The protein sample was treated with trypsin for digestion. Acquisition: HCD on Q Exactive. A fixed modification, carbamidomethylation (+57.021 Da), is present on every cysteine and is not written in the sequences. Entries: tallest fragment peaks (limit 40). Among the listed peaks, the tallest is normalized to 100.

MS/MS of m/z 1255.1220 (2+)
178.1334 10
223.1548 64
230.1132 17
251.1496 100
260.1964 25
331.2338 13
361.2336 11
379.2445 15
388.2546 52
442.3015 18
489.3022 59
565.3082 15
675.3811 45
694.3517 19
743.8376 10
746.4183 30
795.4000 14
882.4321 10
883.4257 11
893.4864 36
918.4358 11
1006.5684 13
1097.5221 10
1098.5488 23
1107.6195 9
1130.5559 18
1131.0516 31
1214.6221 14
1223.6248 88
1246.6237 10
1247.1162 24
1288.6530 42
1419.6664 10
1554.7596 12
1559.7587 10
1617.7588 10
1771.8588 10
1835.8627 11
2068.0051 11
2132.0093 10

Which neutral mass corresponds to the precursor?
Neutral mass = 2 × (m/z − 1.00728) = 2508.229 Da.

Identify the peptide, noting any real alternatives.
HLKGEETSTNSM(ox)ATIFAWTGALK (confidence 99%)

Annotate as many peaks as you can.
ion	m/z
a2	223.1548
TGA internal	230.1132
b2	251.1496
y2	260.1964
y3	331.2338
b3-H2O	361.2336
b3	379.2445
y4	388.2546
y5	489.3022
b5	565.3082
y6	675.3811
b6	694.3517
y7	746.4183
b7	795.4000
b8	882.4321
y8	893.4864
y9	1006.5684
b10	1097.5221
y10	1107.6195

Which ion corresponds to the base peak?
What appears at m/z 251.1496 is b2, namely the first 2 residues (HL), charge 1+.

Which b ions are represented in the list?
b2, b3, b5, b6, b7, b8 and b10.

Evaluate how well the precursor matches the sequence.
Theoretical m/z 1255.1232; mass error -1.0 ppm.